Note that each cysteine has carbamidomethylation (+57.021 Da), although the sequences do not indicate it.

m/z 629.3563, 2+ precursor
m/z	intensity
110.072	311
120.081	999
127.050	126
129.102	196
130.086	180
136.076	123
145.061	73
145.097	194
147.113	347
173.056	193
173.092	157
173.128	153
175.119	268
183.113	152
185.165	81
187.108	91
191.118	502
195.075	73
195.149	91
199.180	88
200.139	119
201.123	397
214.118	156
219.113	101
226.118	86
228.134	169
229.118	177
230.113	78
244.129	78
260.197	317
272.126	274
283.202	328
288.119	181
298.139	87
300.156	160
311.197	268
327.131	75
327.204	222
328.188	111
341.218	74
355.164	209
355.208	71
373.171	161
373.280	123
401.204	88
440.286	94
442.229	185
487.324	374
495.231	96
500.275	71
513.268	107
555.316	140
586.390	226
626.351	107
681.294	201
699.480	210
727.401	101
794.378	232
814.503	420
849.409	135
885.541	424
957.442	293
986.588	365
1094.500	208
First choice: GDVTADLVNIIK
Certainty: 99%
Calculated monoisotopic mass: 1256.6976 Da
Backbone bonds with an ion: 10 of 11
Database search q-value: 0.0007
Order taken from the database: G1-D2
Fragment ions: y(1) +K = 147.113, y(2) +I = 260.197, y(3) +I = 373.280, y(4) +N = 487.324, y(5) +V = 586.390, y(6) +L = 699.480, y(7) +D = 814.503, y(8) +A = 885.541, y(9) +T = 986.588, b(2) +GD = 173.056, b(3) +V = 272.126, b(4) +T = 373.171, y(1)-H2O = 129.102, y(1)-NH3 = 130.086, b(4)-H2O = 355.164, a(2) = 145.061, a(3) = 244.129, TAD internal = 288.119, ADL internal = 300.156, LVN internal = 327.204, DLV internal = 328.188, NII internal = 341.218, TADL internal = 401.204, LVNI internal = 440.286, DLVN internal = 442.229

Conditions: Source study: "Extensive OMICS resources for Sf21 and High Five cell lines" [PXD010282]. The study's record names Spodoptera frugiperda and Trichoplusia ni. The sample: strain: Sf21; material: cells; extract: tryptic peptides, high pH reversed-phase prefractionated; method: MaxQuant Andromeda peak list, HCD FTMS. Protease: trypsin. Fragment peaks have been charge-reduced to 1+ wherever their charge could be determined.